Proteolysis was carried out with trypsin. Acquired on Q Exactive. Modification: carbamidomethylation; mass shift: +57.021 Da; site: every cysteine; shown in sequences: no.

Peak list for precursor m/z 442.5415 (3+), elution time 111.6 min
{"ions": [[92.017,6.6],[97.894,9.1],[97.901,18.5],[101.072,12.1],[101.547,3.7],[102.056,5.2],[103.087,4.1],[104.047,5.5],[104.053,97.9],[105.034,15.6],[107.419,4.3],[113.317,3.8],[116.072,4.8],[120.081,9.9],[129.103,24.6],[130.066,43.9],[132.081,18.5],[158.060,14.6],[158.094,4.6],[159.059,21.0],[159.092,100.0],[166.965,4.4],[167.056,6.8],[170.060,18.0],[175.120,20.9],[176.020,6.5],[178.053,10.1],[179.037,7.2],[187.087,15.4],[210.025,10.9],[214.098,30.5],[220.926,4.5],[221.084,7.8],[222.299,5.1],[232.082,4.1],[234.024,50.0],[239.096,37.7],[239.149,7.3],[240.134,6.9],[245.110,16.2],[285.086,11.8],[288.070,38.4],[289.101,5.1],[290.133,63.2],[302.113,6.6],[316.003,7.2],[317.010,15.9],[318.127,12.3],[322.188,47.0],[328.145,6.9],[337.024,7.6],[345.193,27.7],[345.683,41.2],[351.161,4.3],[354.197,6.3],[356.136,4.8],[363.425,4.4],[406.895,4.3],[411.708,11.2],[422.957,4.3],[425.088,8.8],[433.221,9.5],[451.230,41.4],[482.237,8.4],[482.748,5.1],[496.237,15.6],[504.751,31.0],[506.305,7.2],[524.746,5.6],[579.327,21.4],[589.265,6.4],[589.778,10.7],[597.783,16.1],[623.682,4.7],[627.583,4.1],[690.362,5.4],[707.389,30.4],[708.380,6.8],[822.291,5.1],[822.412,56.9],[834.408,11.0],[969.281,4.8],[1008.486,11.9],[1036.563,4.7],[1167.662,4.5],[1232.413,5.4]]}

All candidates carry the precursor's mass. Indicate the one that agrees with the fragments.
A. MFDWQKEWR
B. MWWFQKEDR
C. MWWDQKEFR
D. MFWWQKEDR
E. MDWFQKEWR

Option C.

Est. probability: 99%
What each peak is:
y1: 175.120
y2: 322.188
y3: 451.230
y4: 579.327
y5: 707.389
y5++: 354.197
y6: 822.412
y6++: 411.708
y7: 1008.486
y7++: 504.751
y8++: 597.783
b2: 318.127
y1-NH3: 158.094
y3-H2O: 433.221
y5-NH3: 690.362
y5-H2O++: 345.193
y5-NH3++: 345.683
y7-NH3++: 496.237
y8-NH3++: 589.265
a2: 290.133
int WD: 302.113
imm Q: 101.072
imm E: 102.056
imm M: 104.053
imm F: 120.081
imm W: 159.092